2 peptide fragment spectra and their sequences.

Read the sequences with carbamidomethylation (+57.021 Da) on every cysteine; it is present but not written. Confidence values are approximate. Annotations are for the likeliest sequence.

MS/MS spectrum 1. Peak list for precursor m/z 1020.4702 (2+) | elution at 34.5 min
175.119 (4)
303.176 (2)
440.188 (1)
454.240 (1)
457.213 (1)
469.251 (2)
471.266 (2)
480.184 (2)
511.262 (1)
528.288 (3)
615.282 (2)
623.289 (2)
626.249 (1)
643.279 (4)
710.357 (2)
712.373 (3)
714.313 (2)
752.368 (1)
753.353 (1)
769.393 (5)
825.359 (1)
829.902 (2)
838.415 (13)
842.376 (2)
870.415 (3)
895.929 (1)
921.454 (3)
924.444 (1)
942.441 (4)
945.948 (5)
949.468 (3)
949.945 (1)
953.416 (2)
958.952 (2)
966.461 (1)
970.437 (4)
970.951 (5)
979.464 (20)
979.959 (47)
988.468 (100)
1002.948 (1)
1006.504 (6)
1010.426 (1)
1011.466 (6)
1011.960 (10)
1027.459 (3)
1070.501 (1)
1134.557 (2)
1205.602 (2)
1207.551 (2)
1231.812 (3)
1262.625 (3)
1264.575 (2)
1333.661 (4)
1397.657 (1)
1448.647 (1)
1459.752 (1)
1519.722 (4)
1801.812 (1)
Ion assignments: 175.119 [y1 +R] | 303.176 [y3 +GA] | 471.266 [y5 +PA] | 528.288 [y6 +G] | 712.373 [y8 +PS] | 769.393 [y9 +G] | 1070.501 [y12 +GPM[+15.9949]] | 1397.657 [y16] | 870.415 [y19++ +RGE] | 457.213 [b4] | 643.279 [b6 +GE] | 714.313 [b7 +A] | 842.376 [b9 +GA] | 970.437 [b10 +Q] | 1027.459 [b11 +G] | 454.240 [y5-NH3] | 511.262 [y6-NH3] | 752.368 [y9-NH3] | 1006.504 [y12-CH4SO] | 1134.557 [y13-CH4SO] | 1205.602 [y14-CH4SO] | 1262.625 [y15-CH4SO] | 1333.661 [y16-CH4SO] | 1519.722 [y18-CH4SO] | 838.415 [y19-CH4SO++] | 440.188 [b4-NH3] | 626.249 [b6-NH3] | 1010.426 [b11-NH3] | 1207.551 [b13-CH4SO] | 1448.647 [b16-CH4SO] | 1801.812 [b21-CH4SO] | 615.282 [a6] | 942.441 [a10] | 988.468 [parent-CH4SO++] | 1011.466 [parent-H2O++] | 1011.960 [parent-NH3++]
Sequences that fit: {"QGDRGEAGAQGPM[+15.9949]GPSGPAGAR": "99%"}

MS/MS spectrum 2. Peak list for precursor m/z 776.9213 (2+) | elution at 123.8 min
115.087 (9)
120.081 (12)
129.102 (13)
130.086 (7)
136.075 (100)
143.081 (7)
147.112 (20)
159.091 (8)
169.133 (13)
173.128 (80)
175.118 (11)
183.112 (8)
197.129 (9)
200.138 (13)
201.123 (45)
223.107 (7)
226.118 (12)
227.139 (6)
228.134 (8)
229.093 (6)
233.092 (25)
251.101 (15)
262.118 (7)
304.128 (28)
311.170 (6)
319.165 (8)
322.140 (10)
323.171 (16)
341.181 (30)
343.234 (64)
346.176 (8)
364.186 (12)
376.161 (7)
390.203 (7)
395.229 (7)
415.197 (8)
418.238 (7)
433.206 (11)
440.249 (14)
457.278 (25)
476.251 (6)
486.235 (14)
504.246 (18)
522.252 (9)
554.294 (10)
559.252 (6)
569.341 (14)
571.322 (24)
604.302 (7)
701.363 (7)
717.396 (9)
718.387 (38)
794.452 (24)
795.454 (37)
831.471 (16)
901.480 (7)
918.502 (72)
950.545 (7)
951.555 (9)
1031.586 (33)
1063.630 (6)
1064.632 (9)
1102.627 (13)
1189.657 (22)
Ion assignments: 147.112 [y1 +K] | 343.234 [y3 +PV] | 457.278 [y4 +N] | 571.322 [y5 +N] | 718.387 [y6 +F] | 831.471 [y7 +L] | 918.502 [y8 +S] | 1031.586 [y9 +I] | 1102.627 [y10 +A] | 1189.657 [y11 +S] | 201.123 [b2 +SL] | 364.186 [b3 +Y] | 522.252 [b5 +SA] | 129.102 [y1-H2O] | 130.086 [y1-NH3] | 440.249 [y4-NH3] | 554.294 [y5-NH3] | 701.363 [y6-NH3] | 901.480 [y8-NH3] | 183.112 [b2-H2O] | 346.176 [b3-H2O] | 433.206 [b4-H2O] | 504.246 [b5-H2O] | 173.128 [a2] | 169.133 [int(PV-CO)] | 197.129 [int(PV)] | 223.107 [int(YS-CO)] | 229.093 [int(NN)] | 233.092 [int(YS-H2O)] | 251.101 [int(YS)] | 262.118 [int(FN)] | 304.128 [int(YSA-H2O)] | 311.170 [int(NPV)] | 322.140 [int(YSA)] | 376.161 [int(FNN)] | 120.081 [imm F] | 136.075 [imm Y]
Sequences that fit: {"SLYSAISLFNNPVK": "99%"}

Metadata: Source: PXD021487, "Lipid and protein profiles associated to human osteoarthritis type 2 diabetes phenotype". Material from Homo sapiens was analysed. Cartilage proteins digested with trypsin; peptides trapped and separated on a PepMap C18 nano column (180 min acetonitrile gradient), Q Exactive positive mode DDA top-10; label-free quantification in Proteome Discoverer 2.2. Sample details: material: cartilage tissue; clinical group: osteoarthritis; extract: tryptic peptide digest. Proteins were cut into peptides with trypsin. Setup: Q Exactive, HCD.